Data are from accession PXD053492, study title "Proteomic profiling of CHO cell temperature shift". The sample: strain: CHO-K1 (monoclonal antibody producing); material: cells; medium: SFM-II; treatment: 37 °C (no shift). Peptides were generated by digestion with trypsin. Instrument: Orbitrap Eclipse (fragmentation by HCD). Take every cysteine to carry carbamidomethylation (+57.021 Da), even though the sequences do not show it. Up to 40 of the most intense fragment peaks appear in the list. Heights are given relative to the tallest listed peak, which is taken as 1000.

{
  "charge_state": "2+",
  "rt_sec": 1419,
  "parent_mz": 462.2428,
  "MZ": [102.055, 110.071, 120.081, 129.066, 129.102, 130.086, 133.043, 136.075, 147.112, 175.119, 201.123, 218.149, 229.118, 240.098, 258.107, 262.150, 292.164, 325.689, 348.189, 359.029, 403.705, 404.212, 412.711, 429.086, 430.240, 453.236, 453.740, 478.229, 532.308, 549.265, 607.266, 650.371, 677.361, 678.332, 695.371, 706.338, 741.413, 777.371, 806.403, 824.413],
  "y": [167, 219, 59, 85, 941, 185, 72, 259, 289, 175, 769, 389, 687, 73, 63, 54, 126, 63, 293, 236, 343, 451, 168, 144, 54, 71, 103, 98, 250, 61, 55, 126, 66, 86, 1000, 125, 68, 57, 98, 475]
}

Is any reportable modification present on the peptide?
Nope.

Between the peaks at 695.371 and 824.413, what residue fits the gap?
That is a gap of 129.042, so it matches glutamate (E) (residue mass 129.043).

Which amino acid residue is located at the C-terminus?
It is lysine (K).

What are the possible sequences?
VEYKGEAK
Estimated probability: 99%
Alternative assignments: none in contention

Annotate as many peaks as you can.
- y1, 147.112
- y2, 218.149
- y4, 404.212
- y5, 532.308
- y6, 695.371
- y6^2+, 348.189
- y7, 824.413
- y7^2+, 412.711
- b2, 229.118
- b6, 706.338
- b7, 777.371
- y1-H2O, 129.102
- y1-NH3, 130.086
- y6-H2O, 677.361
- y7-H2O, 806.403
- y7-H2O^2+, 403.705
- a2, 201.123
- precursor-H2O^2+, 453.236
- internal-GEA-H2O, 240.098
- internal-GEA, 258.107
- internal-YK, 292.164
- internal-EYKG, 478.229
- immonium E, 102.055
- immonium Y, 136.075

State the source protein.
Heat shock cognate 71 kDa protein (HSPA8, P19378), residues 105 to 112; the same sequence is also encoded elsewhere (other genes: 6).